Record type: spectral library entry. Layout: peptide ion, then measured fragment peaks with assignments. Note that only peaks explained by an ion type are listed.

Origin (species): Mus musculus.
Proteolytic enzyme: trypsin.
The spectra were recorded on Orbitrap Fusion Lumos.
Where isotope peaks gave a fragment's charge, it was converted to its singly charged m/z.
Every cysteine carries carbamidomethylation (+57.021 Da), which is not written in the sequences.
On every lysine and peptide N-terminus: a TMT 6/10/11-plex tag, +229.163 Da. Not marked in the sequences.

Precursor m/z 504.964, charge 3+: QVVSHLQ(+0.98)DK
110.071 58 imm(H)
197.104 5 internal-SH-CO
223.156 3 internal-HL-CO
225.099 3 internal-SH
230.171 19 cleaved tag
251.151 2 internal-HL
330.234 2 a1
338.183 2 internal-SHL
358.230 17 b1
376.277 32 y1
429.304 3 a2
435.749 5 y5(2+)
457.298 30 b2
491.304 30 y2
528.372 4 a3
556.367 38 b3
602.336 9 y3-H2O
615.404 5 a4
620.347 79 y3
625.389 30 b4-H2O
643.399 100 b4
733.431 58 y4
752.464 24 a5
762.449 17 b5-H2O
780.459 36 b5
870.490 4 y5
893.543 5 b6
957.523 7 y6
1512.884 20 parent
Probability: 99%

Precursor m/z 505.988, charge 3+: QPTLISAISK
183.113 4 internal-IS-H2O
201.124 4 internal-IS
230.171 16 cleaved tag
358.230 22 b1
376.277 35 y1
463.309 100 y2
528.337 3 a3
538.320 18 b3-H2O
556.330 40 b3
576.393 39 y3
641.420 11 a4
647.430 13 y4
651.405 5 b4-H2O
669.415 91 b4
716.451 3 y5-H2O
734.462 28 y5
782.499 17 b5
851.520 28 b6-H2O
869.531 11 b6
922.556 7 b7-H2O
940.568 18 b7
Probability: 99%